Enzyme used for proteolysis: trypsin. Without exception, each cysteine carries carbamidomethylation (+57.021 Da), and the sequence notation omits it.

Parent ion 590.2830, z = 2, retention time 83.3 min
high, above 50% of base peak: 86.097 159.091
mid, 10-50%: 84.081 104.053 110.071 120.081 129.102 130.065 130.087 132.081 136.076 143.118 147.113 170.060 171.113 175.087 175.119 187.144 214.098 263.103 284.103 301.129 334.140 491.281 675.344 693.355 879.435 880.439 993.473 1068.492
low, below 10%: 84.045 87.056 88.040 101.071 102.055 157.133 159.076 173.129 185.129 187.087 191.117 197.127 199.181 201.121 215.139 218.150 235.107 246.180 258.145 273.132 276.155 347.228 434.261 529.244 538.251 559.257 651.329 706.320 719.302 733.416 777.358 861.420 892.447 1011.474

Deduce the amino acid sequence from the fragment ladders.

Charge 2+ and m/z 590.2830 put the neutral mass of the precursor at 1178.551 Da.

y series, read from the C-terminus, beginning at water plus a proton (19.018):
y1 147.113: +128.095 = K
y2 246.180: +99.067 = V
y3 347.228: +101.048 = T
y4 434.261: +87.033 = S
y5 491.281: +57.020 = G
y 693.355: +202.074 = perhaps A + M, or D + S (order unknown)
y 879.435: +186.080 = W
y 993.473: +114.038 = N
Difference between MH+ and the last y ion: 186.09 = W

Putting the steps together: WNW<202.074>GSTVK. This is not a full sequence.

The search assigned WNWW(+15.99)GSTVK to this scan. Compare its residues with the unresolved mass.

W(+15.99) weighs 202.074, for the gap of 202.074.
The whole peptide comes to 1178.551 Da, against 1178.551 measured.

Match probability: 0.85
Marked peaks:
m/z 84.081: immonium K-NH3
m/z 87.056: immonium N
m/z 129.102: y1-H2O
m/z 130.087: y1-NH3
m/z 147.113: y1
m/z 159.091: immonium W
m/z 246.180: y2
m/z 273.132: a2
m/z 284.103: b2-NH3
m/z 301.129: b2
m/z 347.228: y3
m/z 434.261: y4
m/z 491.281: y5
m/z 675.344: y6-H2O
m/z 693.355: y6
m/z 861.420: y7-H2O
m/z 879.435: y7
m/z 993.473: y8